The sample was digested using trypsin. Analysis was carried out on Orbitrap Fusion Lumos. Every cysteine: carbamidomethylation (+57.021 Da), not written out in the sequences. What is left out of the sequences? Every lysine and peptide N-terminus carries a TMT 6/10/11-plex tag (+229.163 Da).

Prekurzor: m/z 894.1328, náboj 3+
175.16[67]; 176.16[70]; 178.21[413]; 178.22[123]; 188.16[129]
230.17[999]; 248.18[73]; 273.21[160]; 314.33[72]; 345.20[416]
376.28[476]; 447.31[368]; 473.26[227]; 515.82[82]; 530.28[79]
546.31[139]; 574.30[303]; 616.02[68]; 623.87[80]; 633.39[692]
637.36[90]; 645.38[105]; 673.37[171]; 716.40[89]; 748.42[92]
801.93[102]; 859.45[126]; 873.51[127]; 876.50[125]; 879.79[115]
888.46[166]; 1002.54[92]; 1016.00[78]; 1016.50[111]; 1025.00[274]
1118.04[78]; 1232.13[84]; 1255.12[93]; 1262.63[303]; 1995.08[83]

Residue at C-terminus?
That is lysine (K).

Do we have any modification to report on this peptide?
Modifications to report: none.

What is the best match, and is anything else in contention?
DQTVKENTGGNNSEDWAK [firm, 99%]

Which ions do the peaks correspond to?
230.17 (whole tag) | 345.20 (b1) | 376.28 (y1) | 447.31 (y2) | 473.26 (b2) | 515.82 (b5²⁺) | 546.31 (a3) | 574.30 (b3) | 633.39 (y3) | 637.36 (b7²⁺) | 645.38 (a4) | 673.37 (b4) | 716.40 (b9²⁺) | 748.42 (y4) | 801.93 (b11²⁺) | 859.45 (y5-H2O) | 888.46 (precursor-NH3³⁺)

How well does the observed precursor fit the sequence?
Theoretical m/z 894.1309; mass error +2.1 ppm.